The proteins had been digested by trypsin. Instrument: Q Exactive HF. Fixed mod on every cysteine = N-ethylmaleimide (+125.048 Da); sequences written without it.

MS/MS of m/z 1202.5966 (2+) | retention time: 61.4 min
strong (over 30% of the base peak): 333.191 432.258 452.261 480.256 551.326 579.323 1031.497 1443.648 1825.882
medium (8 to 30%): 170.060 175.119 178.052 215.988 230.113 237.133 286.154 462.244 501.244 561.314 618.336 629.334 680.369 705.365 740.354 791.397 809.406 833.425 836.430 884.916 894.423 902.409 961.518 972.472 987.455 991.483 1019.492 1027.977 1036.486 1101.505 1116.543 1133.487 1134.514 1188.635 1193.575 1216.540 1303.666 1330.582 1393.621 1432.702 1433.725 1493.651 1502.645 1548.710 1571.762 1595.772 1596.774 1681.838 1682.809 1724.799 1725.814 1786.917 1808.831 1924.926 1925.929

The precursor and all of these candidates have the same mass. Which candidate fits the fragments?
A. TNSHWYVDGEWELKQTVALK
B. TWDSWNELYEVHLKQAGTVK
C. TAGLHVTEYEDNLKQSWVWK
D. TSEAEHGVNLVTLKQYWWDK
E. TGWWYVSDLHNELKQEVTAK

C fits best. A count of matched b and y ions gives 0 for A, 0 for B, 26 for C, 0 for D and 0 for E.

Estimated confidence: 99%
Assigned peaks: {"333.191": "y2", "432.258": "y3", "618.336": "y4", "705.365": "y5", "833.425": "y6", "961.518": "y7", "1188.635": "y9", "1303.666": "y10", "1432.702": "y11", "1595.772": "y12", "1724.799": "y13", "1825.882": "y14", "1924.926": "y15", "1031.497": "y16^2", "1116.543": "y18^2", "230.113": "b3", "480.256": "b5", "579.323": "b6", "680.369": "b7", "809.406": "b8", "972.472": "b9", "1101.505": "b10", "1216.540": "b11", "1330.582": "b12", "1443.648": "b13", "1571.762": "b14", "1036.486": "b18^2", "1808.831": "y14-NH3", "462.244": "b5-H2O", "561.314": "b6-H2O", "791.397": "b8-H2O", "1681.838": "b15-H2O", "1682.809": "b15-NH3", "884.916": "b16-H2O^2", "1027.977": "b18-NH3^2", "452.261": "a5", "551.326": "a6", "1193.575": "prec-H2O^2", "237.133": "int HV", "286.154": "int WV", "501.244": "int QSWV", "1596.774": "y12 13C", "1725.814": "y13 13C", "1925.929": "y15 13C"}